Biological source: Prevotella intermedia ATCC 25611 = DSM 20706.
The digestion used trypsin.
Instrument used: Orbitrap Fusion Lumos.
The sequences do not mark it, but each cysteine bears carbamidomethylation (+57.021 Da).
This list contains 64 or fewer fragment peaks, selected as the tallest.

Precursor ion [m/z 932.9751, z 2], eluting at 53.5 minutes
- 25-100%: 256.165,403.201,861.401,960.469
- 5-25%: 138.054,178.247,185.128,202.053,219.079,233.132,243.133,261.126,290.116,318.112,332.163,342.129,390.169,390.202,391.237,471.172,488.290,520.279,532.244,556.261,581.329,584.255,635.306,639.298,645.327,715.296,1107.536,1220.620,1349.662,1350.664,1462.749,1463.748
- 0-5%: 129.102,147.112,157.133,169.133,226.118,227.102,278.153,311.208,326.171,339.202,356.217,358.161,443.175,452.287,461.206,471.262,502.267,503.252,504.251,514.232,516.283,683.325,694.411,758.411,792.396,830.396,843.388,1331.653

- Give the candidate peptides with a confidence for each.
  IAAM[Oxidation]IELFVPEDELMK
Confidence: almost certain, 99%
Other possibilities: nothing close

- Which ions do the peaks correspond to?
  129.10: y1-H2O+, 147.11: y1+, 157.13: a2+, 185.13: b2+, 219.08: internal-AM[Oxidation], 227.10: internal-PE, 243.13: internal-IE, 256.17: b3+, 261.13: y2-NH3+, 278.15: y2+, 290.12: internal-AAM[Oxidation], 326.17: internal-VPE, 332.16: internal-AM[Oxidation]I, 339.20: b4-CH4SO+, 342.13: internal-PED, 356.22: internal-IEL, 358.16: internal-DEL, 390.17: internal-M[Oxidation]IE, 390.20: internal-ELF, 391.24: y3+, 403.20: b4+, 452.29: b5-CH4SO+, 461.21: internal-AM[Oxidation]IE, 471.17: internal-PEDE, 488.29: a5+, 502.27: y4-H2O+, 503.25: y4-NH3+, 516.28: b5+, 520.28: y4+, 581.33: b6-CH4SO+, 584.26: internal-PEDEL, 635.31: y5+, 645.33: b6+, 694.41: b7-CH4SO+, 715.30: internal-PEDELM, 758.41: b7+, 843.39: y7-H2O+, 861.40: y7+, 960.47: y8+, 1107.54: y9+, 1220.62: y10+, 1331.65: y11-H2O+, 1349.66: y11+, 1350.66: y11+ isotope, 1462.75: y12+, 1463.75: y12+ isotope